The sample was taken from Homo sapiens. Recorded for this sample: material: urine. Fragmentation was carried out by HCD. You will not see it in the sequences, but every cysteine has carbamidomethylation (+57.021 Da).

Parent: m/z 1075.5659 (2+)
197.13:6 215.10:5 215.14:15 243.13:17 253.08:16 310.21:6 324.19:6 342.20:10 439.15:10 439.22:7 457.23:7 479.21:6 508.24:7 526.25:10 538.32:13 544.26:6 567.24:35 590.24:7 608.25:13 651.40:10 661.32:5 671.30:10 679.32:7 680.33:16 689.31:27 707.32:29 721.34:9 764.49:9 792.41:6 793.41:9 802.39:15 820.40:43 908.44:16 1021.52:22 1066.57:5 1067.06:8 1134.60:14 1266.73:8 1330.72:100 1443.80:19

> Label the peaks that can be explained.
y2 +M(ox)S at 253.08; y4 +GE at 439.15; y5 +K at 567.24; y6 +I at 680.33; y7 +I at 793.41; y8 +D at 908.44; y9 +L at 1021.52; y10 +I at 1134.60; y12 +PV at 1330.72; y13 +L at 1443.80; b2 +EI at 243.13; b3 +V at 342.20; b4 +D at 457.23; b5 +S at 544.26; b6 +Y at 707.32; b7 +L at 820.40; y12-CH4SO at 1266.73; b3-H2O at 324.19; b4-H2O at 439.22; b5-H2O at 526.25; b6-H2O at 689.31; b7-H2O at 802.39; a2 at 215.14; a6 at 679.32; a7 at 792.41; p-H2O++ at 1066.57; int. PV at 197.13; int. VD at 215.10; int. LPV at 310.21; int. DSYL at 479.21; int. PVILD at 538.32; int. PVILDI at 651.40; p-H2O++ isotope at 1067.06

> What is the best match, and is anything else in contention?
EIVDSYLPVILDIIKGEM(ox)S - 99%

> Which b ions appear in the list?
b2, b3, b4, b5, b6 and b7.

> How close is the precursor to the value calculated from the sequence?
The mass error is -2.6 ppm, as the calculated m/z is 1075.5687.